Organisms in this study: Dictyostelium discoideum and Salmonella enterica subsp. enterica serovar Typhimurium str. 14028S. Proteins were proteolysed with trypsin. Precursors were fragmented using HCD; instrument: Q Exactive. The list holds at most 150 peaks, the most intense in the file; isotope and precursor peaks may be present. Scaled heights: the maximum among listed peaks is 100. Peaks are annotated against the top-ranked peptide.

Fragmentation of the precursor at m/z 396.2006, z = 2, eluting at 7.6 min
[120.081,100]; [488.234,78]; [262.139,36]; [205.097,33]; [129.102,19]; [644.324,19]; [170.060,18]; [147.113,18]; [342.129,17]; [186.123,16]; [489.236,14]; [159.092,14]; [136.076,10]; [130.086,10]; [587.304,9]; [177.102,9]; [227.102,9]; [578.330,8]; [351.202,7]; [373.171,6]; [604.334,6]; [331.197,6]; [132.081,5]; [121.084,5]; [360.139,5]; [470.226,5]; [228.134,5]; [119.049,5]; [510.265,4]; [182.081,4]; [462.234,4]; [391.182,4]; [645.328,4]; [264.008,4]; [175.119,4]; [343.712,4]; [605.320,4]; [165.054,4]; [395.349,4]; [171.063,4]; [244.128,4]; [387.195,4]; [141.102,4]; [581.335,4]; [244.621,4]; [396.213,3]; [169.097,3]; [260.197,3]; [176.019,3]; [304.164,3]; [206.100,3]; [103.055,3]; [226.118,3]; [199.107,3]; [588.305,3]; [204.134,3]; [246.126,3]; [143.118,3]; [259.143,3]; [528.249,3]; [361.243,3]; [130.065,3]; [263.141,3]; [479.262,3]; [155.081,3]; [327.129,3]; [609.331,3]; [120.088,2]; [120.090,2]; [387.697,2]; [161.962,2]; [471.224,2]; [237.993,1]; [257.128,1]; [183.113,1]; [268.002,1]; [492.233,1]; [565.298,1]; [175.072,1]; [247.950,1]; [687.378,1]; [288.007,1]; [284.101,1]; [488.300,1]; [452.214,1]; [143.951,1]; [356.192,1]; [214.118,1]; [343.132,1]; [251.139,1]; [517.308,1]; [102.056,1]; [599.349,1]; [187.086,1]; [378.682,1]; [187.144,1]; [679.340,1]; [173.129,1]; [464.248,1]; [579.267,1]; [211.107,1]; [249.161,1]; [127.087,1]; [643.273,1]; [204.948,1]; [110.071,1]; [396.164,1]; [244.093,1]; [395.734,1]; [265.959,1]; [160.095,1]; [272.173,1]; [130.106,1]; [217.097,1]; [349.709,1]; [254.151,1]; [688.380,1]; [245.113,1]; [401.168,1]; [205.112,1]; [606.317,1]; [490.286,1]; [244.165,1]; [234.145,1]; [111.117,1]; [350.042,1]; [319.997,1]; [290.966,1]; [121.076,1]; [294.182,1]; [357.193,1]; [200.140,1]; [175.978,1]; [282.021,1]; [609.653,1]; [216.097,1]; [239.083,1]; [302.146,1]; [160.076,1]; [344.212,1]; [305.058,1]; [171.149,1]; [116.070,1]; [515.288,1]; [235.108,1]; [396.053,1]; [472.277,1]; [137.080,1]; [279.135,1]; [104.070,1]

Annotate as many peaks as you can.
E immonium: 102.056
F immonium: 120.081
y1-18: 129.102
y1-17: 130.086
y1-18 isotope: 130.106
y1: 147.113
a2: 177.102
b2-18: 187.086
PE-28 internal: 199.107
b2: 205.097
b2 isotope: 206.100
PE internal: 227.102
y2-18: 244.128
y4(2+): 244.621
y2-17: 245.113
GVP internal: 254.151
y2: 262.139
y2 isotope: 263.141
b3: 304.164
PED internal: 342.129
PED internal isotope: 343.132
y3-18: 373.171
p-18(2+): 387.195
p-18(2+) isotope: 387.697
y3: 391.182
y4-18: 470.226
y4: 488.234
y4 isotope: 489.236
y5: 587.304
y5 isotope: 588.305
y6: 644.324
y6 isotope: 645.328

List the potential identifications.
{"FGVPEDK": 0.99}

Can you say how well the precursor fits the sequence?
The deviation from the calculated m/z of 396.2003 is +0.7 ppm.

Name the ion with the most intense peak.
The ion F immonium accounts for m/z 120.081: the immonium ion of phenylalanine.

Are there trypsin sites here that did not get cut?
It has none.